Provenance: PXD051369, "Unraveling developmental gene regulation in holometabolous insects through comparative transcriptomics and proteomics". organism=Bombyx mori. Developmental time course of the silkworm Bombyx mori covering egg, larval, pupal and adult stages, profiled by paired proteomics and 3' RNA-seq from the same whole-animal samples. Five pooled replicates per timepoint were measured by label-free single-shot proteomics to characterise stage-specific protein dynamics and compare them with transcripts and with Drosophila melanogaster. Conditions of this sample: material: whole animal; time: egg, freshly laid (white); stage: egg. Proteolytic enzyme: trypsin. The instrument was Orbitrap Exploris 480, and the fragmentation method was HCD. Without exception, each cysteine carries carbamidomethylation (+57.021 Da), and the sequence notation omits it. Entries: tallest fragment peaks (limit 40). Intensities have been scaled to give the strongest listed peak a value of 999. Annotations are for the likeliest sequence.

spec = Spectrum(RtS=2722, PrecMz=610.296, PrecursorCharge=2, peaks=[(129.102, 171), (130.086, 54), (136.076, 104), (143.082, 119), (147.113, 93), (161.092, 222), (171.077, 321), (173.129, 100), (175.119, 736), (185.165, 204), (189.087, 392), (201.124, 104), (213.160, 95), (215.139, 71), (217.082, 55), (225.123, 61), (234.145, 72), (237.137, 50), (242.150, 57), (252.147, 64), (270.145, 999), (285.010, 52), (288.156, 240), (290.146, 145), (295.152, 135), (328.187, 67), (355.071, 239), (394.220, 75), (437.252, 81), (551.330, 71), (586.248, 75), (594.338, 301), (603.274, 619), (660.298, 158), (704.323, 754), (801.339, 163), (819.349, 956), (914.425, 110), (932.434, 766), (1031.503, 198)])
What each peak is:
y1	175.119
y2	290.146
y5	603.274
y6	704.323
y7	819.349
y8	932.434
y9	1031.503
b2	189.087
b3	288.156
y5-NH3	586.248
y7-H2O	801.339
y8-H2O	914.425
b2-H2O	171.077
b3-H2O	270.145
a2	161.092
internal TV-CO	173.129
internal VL-CO	185.165
internal TV	201.124
internal VL	213.160
internal DT	217.082
internal VLD	328.187
Best hit: STVLDTPSEDR, secure, 99%
PTMs: none
Formula: C49H82N14O22
Calculated mass: 1218.5728 Da
Matched intensity: 78%
Bonds covered: 7 of 10
Taxon: Bombyx mori
Residues the ladder does not order: S1-T2, P7-E9